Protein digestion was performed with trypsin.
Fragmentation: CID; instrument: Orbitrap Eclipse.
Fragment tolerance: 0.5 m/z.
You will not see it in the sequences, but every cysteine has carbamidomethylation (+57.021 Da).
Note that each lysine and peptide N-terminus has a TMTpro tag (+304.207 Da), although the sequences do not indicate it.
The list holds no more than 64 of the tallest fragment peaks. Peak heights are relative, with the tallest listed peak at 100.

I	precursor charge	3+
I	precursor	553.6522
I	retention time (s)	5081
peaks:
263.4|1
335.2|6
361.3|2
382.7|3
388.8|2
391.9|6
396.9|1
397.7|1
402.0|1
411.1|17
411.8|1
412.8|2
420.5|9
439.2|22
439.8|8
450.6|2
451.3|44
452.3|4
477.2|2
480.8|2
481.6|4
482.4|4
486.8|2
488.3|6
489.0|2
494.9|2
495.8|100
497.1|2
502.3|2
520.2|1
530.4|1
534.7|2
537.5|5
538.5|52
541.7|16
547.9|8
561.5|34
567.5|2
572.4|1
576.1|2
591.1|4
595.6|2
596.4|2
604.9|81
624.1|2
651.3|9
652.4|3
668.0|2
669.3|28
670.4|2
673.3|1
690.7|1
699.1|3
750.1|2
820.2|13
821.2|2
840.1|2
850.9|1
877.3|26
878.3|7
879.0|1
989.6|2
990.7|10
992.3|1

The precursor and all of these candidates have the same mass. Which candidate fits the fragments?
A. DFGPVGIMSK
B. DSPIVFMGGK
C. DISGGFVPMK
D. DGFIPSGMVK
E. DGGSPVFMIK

DFGPVGIMSK, listed as A.

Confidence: very high, 99%
Identified fragments:
| m/z | ion |
|---|---|
| 451.3 | y1 |
| 538.5 | y2 |
| 669.3 | y3 |
| 335.2 | y3++ |
| 391.9 | y4++ |
| 420.5 | y5++ |
| 820.2 | b5 |
| 877.3 | b6 |
| 439.2 | b6++ |
| 990.7 | b7 |
| 495.8 | b7++ |
| 561.5 | b8++ |
| 604.9 | b9++ |
| 651.3 | y3-H2O |
| 411.1 | b5++ or y5-H2O++ |
| 547.9 | precursor-H2O+++ |
| 452.3 | y1 M+1 |
| 670.4 | y3 M+1 |
| 821.2 | b5 M+1 |
| 878.3 | b6 M+1 |